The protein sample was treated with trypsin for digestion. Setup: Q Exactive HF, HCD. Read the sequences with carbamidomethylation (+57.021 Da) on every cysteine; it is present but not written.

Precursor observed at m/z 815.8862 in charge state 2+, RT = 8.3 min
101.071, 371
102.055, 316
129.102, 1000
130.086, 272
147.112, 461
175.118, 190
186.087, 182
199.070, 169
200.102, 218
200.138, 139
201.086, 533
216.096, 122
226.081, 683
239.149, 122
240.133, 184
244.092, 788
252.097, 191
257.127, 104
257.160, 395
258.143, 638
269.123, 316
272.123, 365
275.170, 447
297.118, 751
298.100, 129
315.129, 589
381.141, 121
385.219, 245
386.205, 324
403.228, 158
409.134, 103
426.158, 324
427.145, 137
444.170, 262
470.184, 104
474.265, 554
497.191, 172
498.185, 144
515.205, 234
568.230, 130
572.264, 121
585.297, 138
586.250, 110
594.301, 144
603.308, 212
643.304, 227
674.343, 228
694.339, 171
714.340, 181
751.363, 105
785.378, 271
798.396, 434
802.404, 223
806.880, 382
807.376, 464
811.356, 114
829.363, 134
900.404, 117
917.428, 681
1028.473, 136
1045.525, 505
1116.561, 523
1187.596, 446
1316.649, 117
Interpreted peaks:
147.11: y1
275.17: y2
403.23: y3
474.27: y4
603.31: y5
674.34: y6
802.40: y7
917.43: y8
1045.53: y9
1116.56: y10
1187.60: y11
594.30: y11++
1316.65: y12
694.34: y13++
751.36: y14++
244.09: b2
315.13: b3
444.17: b4
515.21: b5
586.25: b6
714.34: b7
829.36: b8
129.10: y1-H2O
130.09: y1-NH3
257.16: y2-H2O
258.14: y2-NH3
385.22: y3-H2O
386.21: y3-NH3
585.30: y5-H2O
785.38: y7-NH3
900.40: y8-NH3
226.08: b2-H2O
297.12: b3-H2O
298.10: b3-NH3
426.16: b4-H2O
427.15: b4-NH3
497.19: b5-H2O
498.19: b5-NH3
568.23: b6-H2O
811.36: b8-H2O
102.06: a1
216.10: a2
806.88: parent-H2O++
807.38: parent-NH3++
186.09: internal NA
200.10: internal QA
200.14: internal AK
201.09: internal AE
272.12: internal AEA
101.07: imm(Q)
Best candidate: ENAEAAKDQAEAQQK
Estimated confidence: 0.99
Elemental formula: C65H107N21O28 | Calculated monoisotopic mass: 1629.7594 Da | Share of listed intensity explained: 87% | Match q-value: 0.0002 | Neutral mass: 1629.758 Da | Residues the ladder does not order: none